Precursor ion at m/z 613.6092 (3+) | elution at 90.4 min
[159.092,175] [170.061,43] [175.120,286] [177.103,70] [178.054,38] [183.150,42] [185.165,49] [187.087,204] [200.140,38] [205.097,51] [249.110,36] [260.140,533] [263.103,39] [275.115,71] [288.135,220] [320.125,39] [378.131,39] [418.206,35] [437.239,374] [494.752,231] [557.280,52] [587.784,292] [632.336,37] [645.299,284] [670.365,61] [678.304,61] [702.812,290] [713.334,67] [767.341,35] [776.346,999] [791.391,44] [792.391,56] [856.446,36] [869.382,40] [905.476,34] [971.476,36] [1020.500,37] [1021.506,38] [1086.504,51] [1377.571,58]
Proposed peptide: TWFDDADDWLRQDR - high, 99%
Mods: none | Theoretical neutral mass: 1837.8020 Da | Precursor error: +2.1 ppm | Explained intensity: 79% | Bonds covered: 9 of 13 | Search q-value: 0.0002
Assigned peaks: 776.346 y12++; 260.140 a2; 437.239 y6++; 587.784 y9++; 702.812 y11++; 175.120 y1; 645.299 y10++; 494.752 y7++; 288.135 b2; 159.092 imm(W); 670.365 y5-NH3; 557.280 y4-NH3; 1086.504 y8-NH3; 869.382 y13++; 378.131 int FDD; 263.103 int FD; 971.476 y7-NH3; 856.446 y6-NH3; 767.341 y12-H2O++; 418.206 y3

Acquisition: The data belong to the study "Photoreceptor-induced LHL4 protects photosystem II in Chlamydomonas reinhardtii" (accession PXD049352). The specimen is from Chlamydomonas reinhardtii. Proteins were cut into peptides with trypsin. Note that the instrument was Orbitrap Exploris 480.